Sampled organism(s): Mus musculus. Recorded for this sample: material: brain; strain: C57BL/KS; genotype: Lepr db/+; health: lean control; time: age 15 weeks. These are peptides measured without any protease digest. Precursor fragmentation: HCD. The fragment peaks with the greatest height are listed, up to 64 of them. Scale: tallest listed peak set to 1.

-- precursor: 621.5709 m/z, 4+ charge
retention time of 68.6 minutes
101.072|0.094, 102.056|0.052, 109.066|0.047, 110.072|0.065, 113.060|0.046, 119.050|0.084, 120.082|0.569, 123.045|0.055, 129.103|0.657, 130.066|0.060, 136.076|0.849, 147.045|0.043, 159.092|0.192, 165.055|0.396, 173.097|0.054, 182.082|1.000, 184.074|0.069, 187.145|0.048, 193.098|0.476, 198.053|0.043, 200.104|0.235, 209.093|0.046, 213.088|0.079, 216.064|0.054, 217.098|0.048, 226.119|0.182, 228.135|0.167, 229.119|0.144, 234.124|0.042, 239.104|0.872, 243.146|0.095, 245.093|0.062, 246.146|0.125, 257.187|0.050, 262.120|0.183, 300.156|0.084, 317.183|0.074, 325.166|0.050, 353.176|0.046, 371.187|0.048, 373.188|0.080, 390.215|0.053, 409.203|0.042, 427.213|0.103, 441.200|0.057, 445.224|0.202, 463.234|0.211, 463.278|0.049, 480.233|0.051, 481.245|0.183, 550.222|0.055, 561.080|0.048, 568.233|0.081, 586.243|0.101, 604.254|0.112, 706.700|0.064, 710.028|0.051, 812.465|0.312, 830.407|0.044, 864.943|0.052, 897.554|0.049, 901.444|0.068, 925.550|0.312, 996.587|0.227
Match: FNKPDIDAWELRKGM(ox)NTLVGY [90%]
Modifications: oxidation on M15
Formula: C112H171N29O33S
Theoretical neutral mass: 2482.2315 Da
Precursor mass error: +9.3 ppm
Explained intensity: 41%
Bonds covered: 6 of 20
Taxon: Mus musculus
Measured neutral mass: 2482.254 Da
Residues the ladder does not order: F1-N2, P4-D7, W9-V19
Fragment annotation:
mz,ion
182.082,y1
239.104,y2
136.076,imm Y
120.082,imm F
159.092,imm W
262.120,b2
300.156,int IDA
373.188,b3-17
901.444,b8
245.093,b2-17
441.200,int PDID
390.215,b3
102.056,imm E
830.407,b7
234.124,a2